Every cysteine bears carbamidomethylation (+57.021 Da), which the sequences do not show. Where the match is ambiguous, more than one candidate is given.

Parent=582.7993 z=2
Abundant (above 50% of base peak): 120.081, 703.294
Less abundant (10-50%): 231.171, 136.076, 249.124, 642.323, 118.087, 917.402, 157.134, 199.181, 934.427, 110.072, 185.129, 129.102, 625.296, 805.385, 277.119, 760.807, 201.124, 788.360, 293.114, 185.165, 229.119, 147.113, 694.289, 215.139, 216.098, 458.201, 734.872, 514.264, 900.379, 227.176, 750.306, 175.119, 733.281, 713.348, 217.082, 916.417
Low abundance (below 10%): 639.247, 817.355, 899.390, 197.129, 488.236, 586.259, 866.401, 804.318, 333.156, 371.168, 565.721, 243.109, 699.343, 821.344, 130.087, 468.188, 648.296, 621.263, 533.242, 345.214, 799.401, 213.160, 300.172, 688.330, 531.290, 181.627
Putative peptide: AITNNQYEIV
Chance of being right: 99%
PTMs: none
Matched intensity: 35%
Backbone bonds with an ion: 6 of 9
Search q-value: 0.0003
Protein match: Tetraspanin (Tspan6, G3H5Y9)
Residues: 236-245
Observed mass: 1163.584 Da
Residues the ladder does not order: A1-I2, T3-N5
Marked peaks:
y(1)	118.087
immonium Y	136.076
a(2)	157.134
b(2)	185.129
y(2)-H2O	213.160
y(2)	231.171
int(TNNQ)	458.201
b(5)	514.264
b(6)-NH3	625.296
b(6)	642.323
b(7)-NH3	788.360
b(7)	805.385
b(8)-H2O	916.417
b(8)-NH3	917.402
b(8)	934.427

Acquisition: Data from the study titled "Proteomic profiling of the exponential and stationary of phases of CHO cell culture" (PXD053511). Source species: Cricetulus griseus. A non-antibody-producing CHO-K1GS cell line was grown in shake flasks to compare the proteome of exponential and stationary growth phases. Cells were harvested at 96 h (exponential, n = 4 flasks) and at 168 h (stationary, n = 4 flasks) after seeding. The sample was digested using trypsin. How were the spectra acquired? On Orbitrap Eclipse, using HCD.